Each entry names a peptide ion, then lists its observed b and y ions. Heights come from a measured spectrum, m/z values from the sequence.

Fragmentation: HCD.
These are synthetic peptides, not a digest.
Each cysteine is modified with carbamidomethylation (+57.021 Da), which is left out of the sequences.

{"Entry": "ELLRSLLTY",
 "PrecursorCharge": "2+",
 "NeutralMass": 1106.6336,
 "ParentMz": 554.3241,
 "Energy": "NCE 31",
 "mz_values": [182.081,243.134,283.129,356.721,396.213,413.263,463.787,512.319,599.351,712.435,752.430,825.519,865.514,926.567,978.598],
 "intensity_values": [95,7,93,3,2,2,6,5,5,33,7,100,18,44,1],
 "annotation": ["y1","b2","y2","b6^2","y3","b7^2","b8^2","b4","b5","b6","y6","b7","y7","b8","y8"]}

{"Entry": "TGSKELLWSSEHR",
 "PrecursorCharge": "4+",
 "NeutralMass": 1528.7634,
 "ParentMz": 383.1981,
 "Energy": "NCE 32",
 "mz_values": [156.593,159.076,175.119,264.630,308.146,312.178,374.203,401.186,441.220,457.728,458.250,503.246,528.253,615.284,729.414,801.364,914.448],
 "intensity_values": [5,8,32,8,12,54,5,7,15,1,3,15,48,100,2,21,3],
 "annotation": ["y2^2","b2","y1","y4^2","y5^2","y2","b4","y6^2","y3","y7^2","b8^2","b5","y4","y5","b7","y6","y7"]}

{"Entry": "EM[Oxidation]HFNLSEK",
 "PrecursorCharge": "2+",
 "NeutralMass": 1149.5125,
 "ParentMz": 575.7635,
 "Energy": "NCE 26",
 "mz_values": [147.113,276.155,277.085,363.187,414.144,437.725,476.271,511.242,561.213,590.314,675.255,737.383,788.340,874.442,1004.414],
 "intensity_values": [34,15,24,27,15,100,14,39,6,46,6,60,11,94,10],
 "annotation": ["y1","y2","b2","y3","b3","y7^2","y4","y8^2","b4","y5","b5","y6","b6","y7","b8"]}

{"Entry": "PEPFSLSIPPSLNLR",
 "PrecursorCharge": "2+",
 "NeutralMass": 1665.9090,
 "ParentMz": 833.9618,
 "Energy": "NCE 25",
 "mz_values": [227.103,471.224,558.256,671.340,699.415,720.914,758.372,785.435,796.468,871.456,909.552,968.509,996.584,1109.668,1196.700,1343.768,1440.821],
 "intensity_values": [7,4,3,7,3,32,6,2,100,13,9,1,18,5,6,1,4],
 "annotation": ["b2","b4","b5","b6","y6","y13^2","b7","y14^2","y7","b8","y8","b9","y9","y10","y11","y12","y13"]}

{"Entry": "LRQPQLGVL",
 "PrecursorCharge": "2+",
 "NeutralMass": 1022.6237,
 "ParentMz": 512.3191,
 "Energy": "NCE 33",
 "mz_values": [132.102,231.170,270.192,288.192,312.185,368.727,397.238,398.251,401.276,446.772,495.304,623.362,626.387,736.446,793.468,892.536,910.547],
 "intensity_values": [20,10,6,1,8,3,16,10,1,3,2,27,1,18,100,24,2],
 "annotation": ["y1","y2","b2","y3","b5^2","b6^2","b7^2","b3","y4","b8^2","b4","b5","y6","b6","b7","b8","y8"]}

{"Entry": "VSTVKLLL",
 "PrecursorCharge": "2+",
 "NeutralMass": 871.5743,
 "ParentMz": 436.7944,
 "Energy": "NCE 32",
 "mz_values": [132.102,187.108,245.186,288.155,358.270,387.224,486.365,515.319,585.433,628.403,686.481,741.487,773.513],
 "intensity_values": [85,82,18,14,5,7,100,6,39,47,38,15,54],
 "annotation": ["y1","b2","y2","b3","y3","b4","y4","b5","y5","b6","y6","b7","y7"]}

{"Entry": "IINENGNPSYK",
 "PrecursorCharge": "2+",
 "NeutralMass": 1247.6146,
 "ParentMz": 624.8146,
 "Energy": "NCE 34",
 "mz_values": [147.113,227.175,310.176,341.218,397.208,494.261,608.304,665.325,779.368,908.411,1022.454,1135.538],
 "intensity_values": [8,25,14,7,7,78,7,22,37,25,100,14],
 "annotation": ["y1","b2","y2","b3","y3","y4","y5","y6","y7","y8","y9","y10"]}

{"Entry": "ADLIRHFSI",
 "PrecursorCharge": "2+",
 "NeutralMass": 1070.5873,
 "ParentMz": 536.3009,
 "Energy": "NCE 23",
 "mz_values": [132.102,187.071,219.134,300.155,353.703,366.202,386.727,413.239,427.238,443.269,470.754,500.782,503.261,569.341,659.362,706.399,772.446,853.468,885.531,940.500,1000.557],
 "intensity_values": [6,5,20,13,7,8,6,18,55,57,100,12,7,9,23,42,17,19,7,4,2],
 "annotation": ["y1","b2","y2","b3","b6^2","y3","y6^2","b4","b7^2","y7^2","b8^2","y8^2","y4","b5","y5","b6","y6","b7","y7","b8","y8"]}

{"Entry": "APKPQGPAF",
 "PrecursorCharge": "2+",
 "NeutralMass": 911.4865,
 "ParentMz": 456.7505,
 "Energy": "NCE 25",
 "mz_values": [166.086,169.097,237.123,290.166,297.192,334.176,338.692,374.211,391.198,421.232,519.256,522.303,579.325,616.309,676.378,744.404,747.415,841.457],
 "intensity_values": [49,18,3,2,14,11,19,29,15,100,2,18,31,36,5,39,59,17],
 "annotation": ["y1","b2","y2","b6^2","b3","y3","b7^2","b8^2","y4","y8^2","y5","b5","b6","y6","b7","y7","b8","y8"]}

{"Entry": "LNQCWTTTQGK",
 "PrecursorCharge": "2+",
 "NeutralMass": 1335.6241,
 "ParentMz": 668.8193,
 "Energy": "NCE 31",
 "mz_values": [147.113,204.134,228.134,332.193,356.193,433.241,534.288,612.277,635.336,821.415,981.446,1109.504],
 "intensity_values": [16,36,41,28,17,50,45,15,84,77,100,34],
 "annotation": ["y1","y2","b2","y3","b3","y4","y5","y10^2","y6","y7","y8","y9"]}

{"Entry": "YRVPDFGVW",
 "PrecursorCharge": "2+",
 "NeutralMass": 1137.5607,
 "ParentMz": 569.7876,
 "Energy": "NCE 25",
 "mz_values": [205.097,304.166,320.172,418.208,419.240,467.743,631.320,720.335,778.388,819.404,835.410,934.478],
 "intensity_values": [63,6,2,9,3,9,5,2,5,2,32,100],
 "annotation": ["y1","y2","b2","b7^2","b3","b8^2","b5","y6","b6","y7","b7","b8"]}